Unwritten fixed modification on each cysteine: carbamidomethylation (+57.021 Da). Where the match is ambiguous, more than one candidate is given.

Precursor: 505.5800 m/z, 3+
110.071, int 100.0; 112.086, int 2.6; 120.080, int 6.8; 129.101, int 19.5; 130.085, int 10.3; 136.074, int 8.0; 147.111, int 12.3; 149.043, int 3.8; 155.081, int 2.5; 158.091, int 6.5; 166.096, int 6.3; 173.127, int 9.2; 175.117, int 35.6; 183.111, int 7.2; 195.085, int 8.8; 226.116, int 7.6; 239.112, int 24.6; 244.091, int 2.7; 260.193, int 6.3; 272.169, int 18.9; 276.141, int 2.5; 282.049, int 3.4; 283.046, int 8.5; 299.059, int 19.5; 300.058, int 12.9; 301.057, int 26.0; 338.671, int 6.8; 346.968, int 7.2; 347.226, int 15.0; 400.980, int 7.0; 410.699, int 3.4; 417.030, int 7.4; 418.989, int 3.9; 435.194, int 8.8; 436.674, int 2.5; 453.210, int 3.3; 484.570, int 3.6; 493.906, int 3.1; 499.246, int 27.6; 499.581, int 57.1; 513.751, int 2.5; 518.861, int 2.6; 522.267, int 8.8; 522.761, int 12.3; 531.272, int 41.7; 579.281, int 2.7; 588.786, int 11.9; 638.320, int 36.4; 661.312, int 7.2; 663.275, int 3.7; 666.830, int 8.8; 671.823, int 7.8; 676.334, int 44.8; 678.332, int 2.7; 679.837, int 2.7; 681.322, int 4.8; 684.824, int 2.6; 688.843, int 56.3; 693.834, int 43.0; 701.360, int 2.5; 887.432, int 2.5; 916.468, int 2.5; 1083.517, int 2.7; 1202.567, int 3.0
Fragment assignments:
y1 175.117
y3(2+) 226.116
y4 522.267
y5 579.281
y6 676.334
y6(2+) 338.671
y9(2+) 531.272
y10(2+) 588.786
y11(2+) 638.320
y12(2+) 688.843
b2 239.112
y1-NH3 158.091
y9-NH3(2+) 522.761
y12-H2O(2+) 679.837
b4-H2O 435.194
b7-H2O(2+) 410.699
b12-H2O(2+) 661.312
precursor-H2O(3+) 499.246
internal PG 155.081
internal DQ 244.091
imm H 110.071
imm R-NH3 112.086
imm F 120.080
precursor-H2O(3+) M+1 499.581
Hits:
  HTVDQTRPGAFER isolated at M+1 (confidence 0.90)
Calculated mass: 1512.7433 Da
Explained intensity: 61%
Cleavages seen: 9 of 12
Protein's organism: Homo sapiens
Order taken from the database: Q5-R7, F11-E12

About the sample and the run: Derived from Homo sapiens. Protease: trypsin. How were the ions fragmented? By HCD.